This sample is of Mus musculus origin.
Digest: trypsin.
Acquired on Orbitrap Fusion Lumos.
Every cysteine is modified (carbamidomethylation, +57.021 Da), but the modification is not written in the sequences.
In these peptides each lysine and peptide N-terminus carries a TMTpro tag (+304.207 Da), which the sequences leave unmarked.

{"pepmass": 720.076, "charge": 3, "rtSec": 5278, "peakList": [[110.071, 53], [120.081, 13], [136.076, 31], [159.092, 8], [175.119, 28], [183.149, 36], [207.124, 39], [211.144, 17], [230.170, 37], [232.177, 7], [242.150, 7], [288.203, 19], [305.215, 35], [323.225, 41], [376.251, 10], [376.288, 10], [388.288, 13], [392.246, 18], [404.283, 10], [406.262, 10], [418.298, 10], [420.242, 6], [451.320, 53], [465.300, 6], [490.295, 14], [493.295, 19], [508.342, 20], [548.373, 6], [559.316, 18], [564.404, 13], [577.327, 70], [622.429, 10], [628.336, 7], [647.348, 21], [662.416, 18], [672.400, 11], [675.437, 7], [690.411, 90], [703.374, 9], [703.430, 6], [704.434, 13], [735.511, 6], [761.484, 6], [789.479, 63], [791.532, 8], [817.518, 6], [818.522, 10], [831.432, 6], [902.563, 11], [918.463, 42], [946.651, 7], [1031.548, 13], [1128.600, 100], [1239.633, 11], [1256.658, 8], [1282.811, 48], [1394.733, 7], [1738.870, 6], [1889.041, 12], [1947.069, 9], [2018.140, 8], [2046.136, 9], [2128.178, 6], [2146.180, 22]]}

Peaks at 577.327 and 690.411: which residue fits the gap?
The residue mass of leucine or isoleucine (L/I) is 113.084, which matches the gap of 113.084.

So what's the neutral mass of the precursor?
In daltons, 2157.206, from (m/z − 1.00728) × 3.

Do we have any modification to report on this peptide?
None.

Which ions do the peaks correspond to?
y1	175.119
y2	288.203
y6	703.374
y7	831.432
y8	918.463
y9	1031.548
y10	1128.600
y11	1256.658
b1	376.251
b2	490.295
b3	577.327
b4	690.411
b5	789.479
b6	902.563
y11-NH3	1239.633
b3-H2O	559.316
b4-H2O	672.400
a4	662.416
a5	761.484
int PI-CO	183.149
int PI	211.144
int LQ	242.150
cleaved tag	305.215

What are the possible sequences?
1. ANSLVLQPISQSQAEIR (confidence 99%)

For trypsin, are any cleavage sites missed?
None were missed.

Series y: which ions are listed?
y1, y2, y6, y7, y8, y9, y10 and y11.